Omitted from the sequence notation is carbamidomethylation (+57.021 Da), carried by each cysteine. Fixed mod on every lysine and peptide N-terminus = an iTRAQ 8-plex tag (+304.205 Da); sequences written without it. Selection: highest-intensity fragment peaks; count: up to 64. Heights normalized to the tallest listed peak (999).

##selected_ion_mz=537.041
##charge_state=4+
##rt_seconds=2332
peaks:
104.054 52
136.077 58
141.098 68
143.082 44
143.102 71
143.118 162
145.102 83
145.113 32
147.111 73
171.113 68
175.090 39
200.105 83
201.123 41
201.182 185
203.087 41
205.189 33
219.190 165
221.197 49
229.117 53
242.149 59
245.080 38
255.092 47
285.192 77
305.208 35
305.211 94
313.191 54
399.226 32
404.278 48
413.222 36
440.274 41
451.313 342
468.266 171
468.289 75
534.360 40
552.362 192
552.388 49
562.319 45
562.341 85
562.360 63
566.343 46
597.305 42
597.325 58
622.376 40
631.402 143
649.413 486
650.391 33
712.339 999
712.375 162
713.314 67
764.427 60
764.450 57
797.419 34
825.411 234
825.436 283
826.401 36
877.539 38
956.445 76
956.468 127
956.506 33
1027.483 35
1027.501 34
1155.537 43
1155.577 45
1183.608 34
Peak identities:
712.34,b3
649.41,y3
451.31,y1
825.44,b4
552.36,y2
143.12,internal-GI-CO
631.40,y3-H2O
956.47,b5
305.21,intact tag
200.11,internal-AAG
171.11,internal-GI
242.15,internal-AGI
136.08,imm. Y
597.33,b2
764.45,y4
229.12,internal-DL
104.05,imm. M
1155.58,b8
143.08,internal-AA
201.12,internal-DL-CO
440.27,a1
534.36,y2-H2O
877.54,y5
1027.50,b6
399.23,internal-GIID
Possible peptides:
- YEDLMAAGIIDPTK [confident]
Mods: only the fixed ones | Chemical formula: C82[13C]14H157N21[15N]2O29S | Calculated mass: 2144.1649 Da | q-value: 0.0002 | Observed mass: 2144.135 Da | Order taken from the database: Y1-E2, A7-G8

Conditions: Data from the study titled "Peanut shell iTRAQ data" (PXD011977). Species of origin: Arachis hypogaea. Recorded for this sample: run type: fraction series; material: shell; extract: high-pH reversed-phase peptide fraction; itraq channels: mixed treatment conditions. Enzymatic digestion was performed using trypsin. Acquired on TripleTOF 5600.